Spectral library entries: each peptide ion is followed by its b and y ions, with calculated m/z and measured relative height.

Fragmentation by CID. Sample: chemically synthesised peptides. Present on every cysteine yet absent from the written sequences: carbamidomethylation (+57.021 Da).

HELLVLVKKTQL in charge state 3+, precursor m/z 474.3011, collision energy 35
245.155 <1> "y_4^2+",
260.160 <5> "y_2",
267.109 <10> "b_2",
296.676 <2> "b_5^2+",
309.203 <5> "y_5^2+",
353.218 <5> "b_6^2+",
358.737 <18> "y_6^2+",
361.208 <6> "y_3",
380.193 <5> "b_3",
402.753 <6> "b_7^2+",
415.279 <20> "y_7^2+",
464.813 <100> "y_8^2+",
466.800 <2> "b_8^2+",
489.303 <12> "y_4",
493.277 <28> "b_4",
521.355 <5> "y_9^2+",
530.847 <7> "b_9^2+",
577.897 <27> "y_10^2+",
581.371 <7> "b_10^2+",
592.345 <51> "b_5",
617.398 <29> "y_5",
642.419 <47> "y_11^2+",
645.401 <19> "b_11^2+",
705.429 <25> "b_6",
716.466 <19> "y_6",
804.498 <14> "b_7",
829.551 <6> "y_7"

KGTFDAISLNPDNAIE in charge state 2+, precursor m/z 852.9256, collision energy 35
261.145 <2> "y_2",
549.267 <2> "b_5",
620.304 <3> "b_6",
658.304 <45> "y_6",
687.338 <2> "b_13^2+",
722.857 <100> "b_14^2+",
733.388 <44> "b_7",
772.347 <31> "y_7",
779.399 <50> "b_15^2+",
820.420 <6> "b_8",
885.431 <3> "y_8",
933.504 <39> "b_9",
972.463 <28> "y_9",
1047.547 <56> "b_10",
1085.547 <2> "y_10",
1156.584 <2> "y_11",
1259.627 <4> "b_12",
1373.670 <4> "b_13",
1444.707 <10> "b_14"

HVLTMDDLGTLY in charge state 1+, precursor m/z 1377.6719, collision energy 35
582.307 <2> "b_5",
697.334 <16> "b_6",
812.361 <25> "b_7",
925.445 <28> "b_8",
982.466 <16> "b_9",
1028.460 <1> "y_9",
1083.514 <40> "b_10",
1141.545 <2> "y_10",
1196.598 <100> "b_11"

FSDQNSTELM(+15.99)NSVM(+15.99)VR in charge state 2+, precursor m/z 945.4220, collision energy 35
274.187 <5> "y_2",
350.135 <2> "b_3",
421.223 <50> "y_3",
478.193 <11> "b_4",
491.246 <1> "y_8^2+",
520.291 <23> "y_4",
555.768 <1> "y_9^2+",
592.236 <18> "b_5",
606.292 <1> "y_10^2+",
607.323 <43> "y_5",
649.808 <1> "y_11^2+",
679.268 <9> "b_6",
706.829 <3> "y_12^2+",
721.366 <78> "y_6",
770.858 <16> "y_13^2+",
780.316 <12> "b_7",
828.372 <16> "y_14^2+",
868.402 <89> "y_7",
871.888 <7> "y_15^2+",
909.358 <31> "b_8",
981.486 <100> "y_8",
1022.443 <21> "b_9",
1110.528 <67> "y_9",
1169.478 <16> "b_10",
1211.576 <64> "y_10",
1283.521 <13> "b_11",
1298.608 <52> "y_11",
1370.553 <13> "b_12",
1412.651 <32> "y_12",
1469.621 <17> "b_13",
1540.709 <1> "y_13",
1616.657 <9> "b_14",
1715.725 <18> "b_15"

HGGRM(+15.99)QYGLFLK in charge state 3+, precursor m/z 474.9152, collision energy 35
147.113 <10> "y_1",
508.740 <50> "b_9^2+",
582.274 <100> "b_10^2+",
614.829 <20> "y_10^2+",
638.816 <50> "b_11^2+",
643.340 <70> "y_11^2+"

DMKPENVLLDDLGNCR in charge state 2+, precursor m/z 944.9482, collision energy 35
335.150 <1> "y_2",
472.222 <1> "b_4",
506.214 <7> "y_4",
601.265 <3> "b_5",
619.298 <33> "y_5",
635.803 <4> "b_11^2+",
709.341 <1> "y_12^2+",
715.308 <2> "b_6",
734.325 <25> "y_6",
757.867 <20> "y_13^2+",
814.376 <12> "b_7",
821.914 <27> "y_14^2+",
849.352 <21> "y_7",
887.435 <100> "y_15^2+",
927.460 <23> "b_8",
962.436 <18> "y_8",
1040.544 <8> "b_9",
1075.520 <32> "y_9",
1155.571 <16> "b_10",
1174.589 <8> "y_10",
1270.598 <19> "b_11",
1288.631 <9> "y_11",
1383.682 <3> "b_12",
1417.674 <2> "y_12",
1514.727 <73> "y_13"

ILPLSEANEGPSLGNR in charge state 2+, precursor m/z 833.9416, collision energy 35
346.183 <7> "y_3",
437.312 <1> "b_4",
459.267 <3> "y_4",
472.233 <1> "y_9^2+",
524.344 <2> "b_5",
546.299 <2> "y_5",
615.789 <2> "y_12^2+",
643.352 <11> "y_6",
653.387 <5> "b_6",
672.331 <3> "y_13^2+",
700.374 <23> "y_7",
720.857 <100> "y_14^2+",
724.424 <7> "b_7",
777.400 <6> "y_15^2+",
943.459 <8> "y_9",
967.509 <12> "b_9",
1014.496 <8> "y_10",
1024.531 <9> "b_10",
1143.539 <3> "y_11",
1208.616 <3> "b_12",
1230.571 <7> "y_12",
1321.700 <5> "b_13",
1440.708 <4> "y_14",
1492.764 <2> "b_15"

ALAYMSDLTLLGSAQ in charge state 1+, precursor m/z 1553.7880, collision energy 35
550.269 <2> "b_5",
588.335 <3> "y_6",
689.383 <4> "y_7",
752.328 <2> "b_7",
802.467 <3> "y_8",
865.412 <9> "b_8",
917.494 <1> "y_9",
966.460 <21> "b_9",
1004.526 <3> "y_10",
1079.544 <54> "b_10",
1135.566 <3> "y_11",
1192.628 <100> "b_11",
1249.650 <38> "b_12",
1298.630 <4> "y_12",
1336.682 <31> "b_13",
1369.667 <3> "y_13",
1407.719 <36> "b_14"

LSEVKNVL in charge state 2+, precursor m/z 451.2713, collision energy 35
132.102 <12> "y_1",
201.123 <40> "b_2",
231.170 <5> "y_2",
330.166 <10> "b_3",
336.190 <8> "b_6^2+",
345.213 <2> "y_3",
351.213 <5> "y_6^2+",
385.724 <39> "b_7^2+",
394.729 <8> "y_7^2+",
429.234 <25> "b_4",
473.308 <27> "y_4",
557.329 <4> "b_5",
572.377 <37> "y_5",
671.372 <10> "b_6",
701.419 <92> "y_6",
770.441 <100> "b_7",
788.451 <28> "y_7"

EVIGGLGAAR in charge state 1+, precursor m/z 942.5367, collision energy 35
342.202 <4> "b_3",
374.215 <5> "y_4",
399.224 <5> "b_4",
456.245 <4> "b_5",
487.299 <4> "y_5",
544.320 <9> "y_6",
569.329 <4> "b_6",
601.342 <10> "y_7",
626.351 <3> "b_7",
697.388 <17> "b_8",
714.426 <10> "y_8",
768.425 <6> "b_9",
813.494 <100> "y_9"

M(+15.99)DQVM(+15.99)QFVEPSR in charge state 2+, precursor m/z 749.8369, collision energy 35
263.070 <2> "b_2",
359.204 <88> "y_3",
391.128 <10> "b_3",
488.246 <86> "y_4",
490.197 <10> "b_4",
587.315 <22> "y_5",
618.806 <5> "y_10^2+",
637.232 <9> "b_5",
734.383 <17> "y_6",
765.291 <5> "b_6",
862.442 <17> "y_7",
912.359 <13> "b_7",
1009.477 <30> "y_8",
1011.427 <58> "b_8",
1108.546 <12> "y_9",
1140.470 <100> "b_9",
1236.604 <2> "y_10",
1237.523 <3> "b_10",
1324.555 <2> "b_11",
1351.631 <3> "y_11"

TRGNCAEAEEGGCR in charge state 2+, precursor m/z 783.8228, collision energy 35
258.156 <6> "b_2",
335.150 <1> "y_2",
392.171 <5> "y_3",
395.169 <2> "b_7^2+",
429.220 <5> "b_4",
430.688 <2> "b_8^2+",
449.193 <100> "y_4",
578.235 <84> "y_5",
588.241 <2> "b_11^2+",
589.251 <6> "b_5",
616.752 <2> "b_12^2+",
626.738 <2> "y_11^2+",
660.288 <11> "b_6",
707.278 <23> "y_6",
733.299 <11> "y_13^2+",
778.315 <48> "y_7",
789.331 <20> "b_7",
860.368 <18> "b_8",
907.357 <24> "y_8",
978.395 <26> "y_9",
989.411 <78> "b_9",
1118.453 <90> "b_10",
1138.425 <13> "y_10",
1175.475 <10> "b_11",
1232.496 <12> "b_12",
1252.468 <7> "y_11",
1309.490 <44> "y_12",
1392.527 <12> "b_13"

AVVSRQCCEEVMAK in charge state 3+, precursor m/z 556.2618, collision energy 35
171.113 <3> "b_2",
270.181 <2> "b_3",
448.259 <1> "y_4",
481.221 <2> "b_8^2+",
513.314 <3> "b_5",
577.301 <1> "y_5",
655.786 <3> "y_10^2+",
659.798 <1> "b_11^2+",
699.302 <26> "y_11^2+",
706.344 <2> "y_6",
725.318 <1> "b_12^2+",
748.836 <100> "y_12^2+",
760.836 <2> "b_13^2+",
866.375 <1> "y_7"

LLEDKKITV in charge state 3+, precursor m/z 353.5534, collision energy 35
118.086 <1> "y_1",
219.134 <2> "y_2",
227.175 <15> "b_2",
294.708 <24> "y_5^2+",
332.218 <2> "y_3",
416.742 <44> "y_7^2+",
460.313 <2> "y_4",
471.245 <10> "b_4",
473.284 <100> "y_8^2+"